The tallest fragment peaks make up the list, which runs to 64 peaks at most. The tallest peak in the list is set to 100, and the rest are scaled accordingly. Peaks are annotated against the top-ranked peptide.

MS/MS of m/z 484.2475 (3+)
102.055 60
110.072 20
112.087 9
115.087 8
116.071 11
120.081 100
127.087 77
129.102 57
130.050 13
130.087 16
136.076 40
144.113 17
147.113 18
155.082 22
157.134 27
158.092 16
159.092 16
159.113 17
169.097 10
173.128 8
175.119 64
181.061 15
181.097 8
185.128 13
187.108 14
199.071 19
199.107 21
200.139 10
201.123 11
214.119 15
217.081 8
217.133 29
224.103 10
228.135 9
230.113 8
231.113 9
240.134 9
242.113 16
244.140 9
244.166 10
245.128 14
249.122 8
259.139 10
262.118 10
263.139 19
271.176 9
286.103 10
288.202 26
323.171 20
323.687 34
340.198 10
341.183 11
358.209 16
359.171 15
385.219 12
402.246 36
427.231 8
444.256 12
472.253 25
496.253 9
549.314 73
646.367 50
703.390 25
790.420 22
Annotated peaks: y1 +R (175.119), y2 +L (288.202), y3 +N (402.246), y4 +F (549.314), y5 +P (646.367), y5 2+ (323.687), y6 +G (703.390), y7 +S (790.420), b2 +[+43.0058]-KS (259.139), b3 +V (358.209), y1-NH3 (158.092), y2-NH3 (271.176), y3-NH3 (385.219), b2-NH3 (242.113), b3-H2O (340.198), b3-NH3 (341.183), b4-H2O (427.231), b4-H2O 2+ (214.119), a1 (144.113), internal GP-CO (127.087), internal GP (155.082), internal SV-CO (159.113), internal SV-H2O (169.097), internal SV (187.108), internal SE-H2O (199.071), internal NL-CO (200.139), internal SE (217.081), internal PF-CO (217.133), internal NL (228.135), internal PF (245.128), internal FN (262.118), internal PFN (359.171), internal PFNL (472.253), Imm-E (102.055), Imm-R-NH3 (112.087), Imm-F (120.081)
Best match: [+43.0058]-KSVSSESGPFNLR
Confidence in the match: medium
Runners-up: K[+43.0058]SVSSESGPFNLR [very low]
Measured neutral mass: 1449.721 Da

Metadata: The digestion used trypsin. Dissociation method: HCD.